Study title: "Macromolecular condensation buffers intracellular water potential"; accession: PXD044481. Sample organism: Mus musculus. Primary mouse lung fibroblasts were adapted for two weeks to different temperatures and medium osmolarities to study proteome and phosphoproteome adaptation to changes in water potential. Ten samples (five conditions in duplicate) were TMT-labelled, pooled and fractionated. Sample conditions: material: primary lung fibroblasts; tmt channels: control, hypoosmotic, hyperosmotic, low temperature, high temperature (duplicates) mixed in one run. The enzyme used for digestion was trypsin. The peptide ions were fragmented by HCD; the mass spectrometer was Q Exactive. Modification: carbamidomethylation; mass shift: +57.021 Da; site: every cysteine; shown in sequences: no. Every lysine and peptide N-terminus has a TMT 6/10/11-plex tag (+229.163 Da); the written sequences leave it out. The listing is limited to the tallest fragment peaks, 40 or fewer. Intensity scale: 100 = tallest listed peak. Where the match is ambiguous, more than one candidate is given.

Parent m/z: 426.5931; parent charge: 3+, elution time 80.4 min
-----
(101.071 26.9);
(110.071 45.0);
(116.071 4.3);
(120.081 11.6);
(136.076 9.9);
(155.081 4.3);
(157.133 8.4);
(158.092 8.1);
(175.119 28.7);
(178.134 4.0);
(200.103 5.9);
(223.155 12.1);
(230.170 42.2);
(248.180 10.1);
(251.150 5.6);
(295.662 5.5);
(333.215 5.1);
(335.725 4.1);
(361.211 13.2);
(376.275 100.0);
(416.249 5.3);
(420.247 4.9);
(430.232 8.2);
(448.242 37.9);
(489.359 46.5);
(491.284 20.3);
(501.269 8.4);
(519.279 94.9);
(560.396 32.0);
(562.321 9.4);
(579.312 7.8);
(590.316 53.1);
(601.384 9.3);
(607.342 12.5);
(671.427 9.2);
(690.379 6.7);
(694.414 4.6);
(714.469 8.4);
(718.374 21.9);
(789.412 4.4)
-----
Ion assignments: y1 (376.275); b3 (519.279); b4 (590.316); y2 (489.359); tag ion (230.170); b2 (448.242); y3 (560.396); immonium Q (101.071); b5 (718.374); a3 (491.284); b1 (361.211); a4 (562.321); y4-NH3 (671.427); b3-H2O (501.269); b2-H2O (430.232); a5 (690.379); internal AQ (200.103); a1 (333.215); a2 (420.247); b6 (789.412)
Hits:
#1 MSAAQALK: 0.99
Calculated mass: 1276.7579 Da | Explained intensity: 72% | Precursor neutral mass: 1276.757 Da | Order taken from the database: none